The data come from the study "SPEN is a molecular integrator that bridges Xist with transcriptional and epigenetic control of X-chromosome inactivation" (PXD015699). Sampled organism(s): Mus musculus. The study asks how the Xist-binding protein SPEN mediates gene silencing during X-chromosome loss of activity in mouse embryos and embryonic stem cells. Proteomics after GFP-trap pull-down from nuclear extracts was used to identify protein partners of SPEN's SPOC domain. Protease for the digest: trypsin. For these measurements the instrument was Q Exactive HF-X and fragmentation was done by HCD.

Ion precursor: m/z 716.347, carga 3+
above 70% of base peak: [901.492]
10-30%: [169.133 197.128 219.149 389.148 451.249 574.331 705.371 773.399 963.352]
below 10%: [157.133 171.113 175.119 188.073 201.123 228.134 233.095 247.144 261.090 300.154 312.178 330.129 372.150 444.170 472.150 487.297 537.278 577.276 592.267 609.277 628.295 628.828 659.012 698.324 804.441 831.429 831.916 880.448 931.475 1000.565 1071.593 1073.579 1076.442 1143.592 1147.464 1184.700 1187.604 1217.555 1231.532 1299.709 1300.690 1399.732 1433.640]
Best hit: MEQMNDVDLAVPVMSPSRK
Posterior probability: 99%
Calculated mass: 2146.0221 Da; Explained intensity: 68%; Backbone bonds with an ion: 11 of 18; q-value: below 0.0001; Precursor neutral mass: 2146.019 Da
Explained peaks: 901.492 y8, 451.249 y8^2, 705.371 y6, 963.352 b8, 169.133 internal VP-CO, 197.128 internal VP, 574.331 y5, 389.148 b3, 233.095 a2, 261.090 b2, 1000.565 y9, 804.441 y7, 171.113 internal AV, 487.297 y4, 1071.593 y10, 1299.709 y12, 300.154 internal DLA, 444.170 internal NDVD, 1147.464 b10, 1076.442 b9, 330.129 internal DVD